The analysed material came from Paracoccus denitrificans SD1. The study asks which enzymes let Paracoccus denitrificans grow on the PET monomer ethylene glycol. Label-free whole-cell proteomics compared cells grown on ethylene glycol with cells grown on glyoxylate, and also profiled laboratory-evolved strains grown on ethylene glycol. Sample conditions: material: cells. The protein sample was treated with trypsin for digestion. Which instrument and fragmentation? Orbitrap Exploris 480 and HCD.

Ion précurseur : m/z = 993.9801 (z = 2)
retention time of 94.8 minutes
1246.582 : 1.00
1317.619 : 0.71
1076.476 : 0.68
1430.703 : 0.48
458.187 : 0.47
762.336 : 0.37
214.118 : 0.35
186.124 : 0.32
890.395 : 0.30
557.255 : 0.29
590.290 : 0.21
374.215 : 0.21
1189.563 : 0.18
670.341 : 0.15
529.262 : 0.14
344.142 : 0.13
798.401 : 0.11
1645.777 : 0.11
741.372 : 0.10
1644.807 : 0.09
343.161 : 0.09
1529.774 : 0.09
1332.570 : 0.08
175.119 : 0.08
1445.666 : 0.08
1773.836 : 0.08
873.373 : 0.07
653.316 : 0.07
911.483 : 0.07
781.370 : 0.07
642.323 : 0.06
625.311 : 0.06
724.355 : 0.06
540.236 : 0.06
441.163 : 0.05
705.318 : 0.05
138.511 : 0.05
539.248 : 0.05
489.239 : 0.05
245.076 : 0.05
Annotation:
175.119,y(1) +R
374.215,y(3) +QA
489.239,y(4) +D
590.290,y(5) +T
705.318,y(6) +D
762.336,y(7) +G
890.395,y(8) +Q
1076.476,y(9) +W
1189.563,y(10) +L
1246.582,y(11) +G
1317.619,y(12) +A
1430.703,y(13) +L
1529.774,y(14) +V
1644.807,y(15) +D
1773.836,y(16) +E
214.118,b(2) +NV
343.161,b(3) +E
458.187,b(4) +D
557.255,b(5) +V
670.341,b(6) +L
741.372,b(7) +A
798.401,b(8) +G
911.483,b(9) +L
873.373,y(8)-NH3
441.163,b(4)-NH3
539.248,b(5)-H2O
653.316,b(6)-NH3
724.355,b(7)-NH3
781.370,b(8)-NH3
186.124,a(2)
529.262,a(5)
245.076,int. ED
344.142,int. VED
Best candidate: NVEDVLAGLWQGDTDQAR, 99%
Mods: none
Calculated mass: 1985.9443 Da
Mass error: +0.7 ppm
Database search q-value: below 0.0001
Protein: UvrABC system protein B (uvrB, A1B1L9)
Residues: 627-644
Taxon: Paracoccus denitrificans